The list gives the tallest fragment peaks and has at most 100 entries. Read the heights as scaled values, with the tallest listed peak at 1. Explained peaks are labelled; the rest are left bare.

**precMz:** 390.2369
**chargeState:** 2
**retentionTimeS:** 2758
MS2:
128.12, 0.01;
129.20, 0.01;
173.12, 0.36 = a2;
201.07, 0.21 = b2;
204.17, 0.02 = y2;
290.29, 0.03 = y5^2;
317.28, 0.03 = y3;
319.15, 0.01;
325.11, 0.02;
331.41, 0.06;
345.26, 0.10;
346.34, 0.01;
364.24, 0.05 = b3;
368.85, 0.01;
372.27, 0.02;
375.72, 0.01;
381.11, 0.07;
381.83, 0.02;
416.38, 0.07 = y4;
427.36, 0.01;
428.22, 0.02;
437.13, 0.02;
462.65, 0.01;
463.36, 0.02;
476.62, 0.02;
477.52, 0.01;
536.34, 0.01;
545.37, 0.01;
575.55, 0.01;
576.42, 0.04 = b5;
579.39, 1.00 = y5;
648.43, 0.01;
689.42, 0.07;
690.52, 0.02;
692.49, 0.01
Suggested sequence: SLYVIGK
How sure: very strong, 99%
Formula: C37H62N8O10
Calculated mass: 778.4589 Da
Backbone bonds with an ion: 4 of 6
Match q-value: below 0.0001
Species: Staphylococcus aureus

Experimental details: Organism of origin: Staphylococcus aureus subsp. aureus str. Newman. Sample conditions: strain: Newman; material: cells; medium: chemically defined medium without methionine; treatment: methionine addition after methionine deprivation; dose: 10 mM methionine; time: 240 min after methionine addition; method: Orbitrap Elite, label-free. Proteolysis: trypsin. Fragmentation by CID. Low-resolution MS/MS; allow 0.5 m/z on fragment masses.